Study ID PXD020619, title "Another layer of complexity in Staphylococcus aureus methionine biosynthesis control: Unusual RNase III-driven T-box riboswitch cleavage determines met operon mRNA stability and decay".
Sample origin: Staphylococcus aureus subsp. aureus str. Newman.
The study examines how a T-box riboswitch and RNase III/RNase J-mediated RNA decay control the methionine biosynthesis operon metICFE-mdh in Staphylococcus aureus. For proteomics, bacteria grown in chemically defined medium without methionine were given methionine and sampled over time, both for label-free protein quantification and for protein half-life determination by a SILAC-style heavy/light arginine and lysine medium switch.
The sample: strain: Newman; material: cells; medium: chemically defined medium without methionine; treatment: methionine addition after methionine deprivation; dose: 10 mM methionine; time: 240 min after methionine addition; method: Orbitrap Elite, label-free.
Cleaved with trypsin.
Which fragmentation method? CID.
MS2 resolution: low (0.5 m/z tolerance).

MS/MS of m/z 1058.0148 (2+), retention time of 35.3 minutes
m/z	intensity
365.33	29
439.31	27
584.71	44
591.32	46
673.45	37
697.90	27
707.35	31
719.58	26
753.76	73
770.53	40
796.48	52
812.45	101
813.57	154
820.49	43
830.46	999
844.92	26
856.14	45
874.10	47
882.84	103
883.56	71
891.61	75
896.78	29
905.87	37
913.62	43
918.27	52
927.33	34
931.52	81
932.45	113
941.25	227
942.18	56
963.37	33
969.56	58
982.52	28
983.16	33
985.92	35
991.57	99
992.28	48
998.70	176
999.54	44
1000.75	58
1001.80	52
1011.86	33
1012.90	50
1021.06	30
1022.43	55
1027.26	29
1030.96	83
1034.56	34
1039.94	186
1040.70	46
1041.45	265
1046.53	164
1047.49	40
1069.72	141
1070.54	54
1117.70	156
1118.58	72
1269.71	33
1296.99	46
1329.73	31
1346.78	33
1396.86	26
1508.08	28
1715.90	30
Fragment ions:
b16++: 941.25
b8+: 998.70
y9+: 1046.53
y10+: 1117.70
b9+: 1069.72
y8-NH3+ or b16-H2O++: 932.45
b17++: 991.57
y8-H2O+: 931.52
y10+ 13C: 1118.58
b7+: 883.56
b9+ 13C: 1070.54
y5+: 591.32
b8+ 13C: 999.54
y7+: 820.49
y9+ 13C: 1047.49
y12+: 1346.78
y12-NH3+: 1329.73
y15+: 1715.90
b12+: 1396.86
y6+: 719.58
Potential peptides: {"(cam)-KVDLQQNDAPETQKEVTD": "45%", "K(cam)VDLQQNDAPETQKEVTD": "15%", "KVD(cam)LQQNDAPETQKEVTD": "5%", "another sequence or form": "35%"}
The peaks do not settle the modification site.